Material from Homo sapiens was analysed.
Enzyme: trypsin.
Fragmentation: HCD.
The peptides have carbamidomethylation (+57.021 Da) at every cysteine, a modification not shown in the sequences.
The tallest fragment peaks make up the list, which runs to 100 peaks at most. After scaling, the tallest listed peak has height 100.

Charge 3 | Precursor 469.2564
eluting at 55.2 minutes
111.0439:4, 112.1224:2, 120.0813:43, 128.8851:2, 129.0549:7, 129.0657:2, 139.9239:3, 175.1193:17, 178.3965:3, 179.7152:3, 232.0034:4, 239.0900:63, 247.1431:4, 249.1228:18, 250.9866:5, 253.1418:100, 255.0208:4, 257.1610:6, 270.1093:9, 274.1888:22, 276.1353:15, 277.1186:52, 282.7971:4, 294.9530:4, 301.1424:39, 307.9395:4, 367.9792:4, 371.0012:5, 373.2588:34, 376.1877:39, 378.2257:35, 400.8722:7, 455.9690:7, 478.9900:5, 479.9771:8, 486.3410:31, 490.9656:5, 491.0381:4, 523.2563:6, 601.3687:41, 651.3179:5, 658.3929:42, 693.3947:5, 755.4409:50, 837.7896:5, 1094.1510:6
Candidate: FEVFQPGDLVVR [0.99]
Modifications: none | Elemental formula: C66H100N16O18 | Monoisotopic mass: 1404.7402 Da | Explained intensity: 60% | Source protein: Potassium/sodium hyperpolarization-activated cyclic nucleotide-gated channel 3 (HCN3, Q9P1Z3) | Organism: Homo sapiens | Measured neutral mass: 1404.747 Da | Residues whose order the peaks leave open: F1-E2
Peaks accounted for:
  277.1186 b2
  755.4409 y7
  120.0813 F immonium
  658.3929 y6
  601.3687 y5
  376.1877 b3
  378.2257 y7^2
  373.2588 y3
  486.3410 y4
  274.1888 y2
  249.1228 a2
  175.1193 y1
  276.1353 internal-FQ
  270.1093 internal-PGD
  257.1610 y2-17
  523.2563 b4
  651.3179 b5
  247.1431 internal-VF